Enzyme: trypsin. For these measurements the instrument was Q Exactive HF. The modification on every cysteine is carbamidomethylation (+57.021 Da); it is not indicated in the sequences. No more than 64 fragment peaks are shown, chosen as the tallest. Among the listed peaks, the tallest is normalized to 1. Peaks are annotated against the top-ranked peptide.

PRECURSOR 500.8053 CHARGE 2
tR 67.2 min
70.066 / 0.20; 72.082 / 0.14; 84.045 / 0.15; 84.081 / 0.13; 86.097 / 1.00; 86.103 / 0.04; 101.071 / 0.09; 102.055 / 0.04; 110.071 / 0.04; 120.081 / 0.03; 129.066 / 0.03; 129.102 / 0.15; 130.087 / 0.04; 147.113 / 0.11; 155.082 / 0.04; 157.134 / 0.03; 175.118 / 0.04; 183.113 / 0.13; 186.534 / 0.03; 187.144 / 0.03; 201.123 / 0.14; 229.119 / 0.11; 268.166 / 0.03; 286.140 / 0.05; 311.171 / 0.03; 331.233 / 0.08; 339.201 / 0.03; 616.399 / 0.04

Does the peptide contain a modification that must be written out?
Nope.

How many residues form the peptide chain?
Residue count: 10.

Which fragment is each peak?
y1 = 147.11 | y3 = 331.23 | y6 = 616.40 | b2 = 229.12 | b3 = 286.14 | y1-18 = 129.10 | y1-17 = 130.09 | a2 = 201.12 | imm. V = 72.08 | imm. K-17 = 84.08 | imm. L/I = 86.10

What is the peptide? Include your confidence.
LDGVATILAK (prob. 99%)

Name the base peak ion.
The ion imm. L/I accounts for m/z 86.097: the immonium ion of leucine or isoleucine.

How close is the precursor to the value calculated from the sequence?
Calculated m/z: 500.8055; error: -0.4 ppm.

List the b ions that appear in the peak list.
b2 and b3.

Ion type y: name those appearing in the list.
y1, y3 and y6.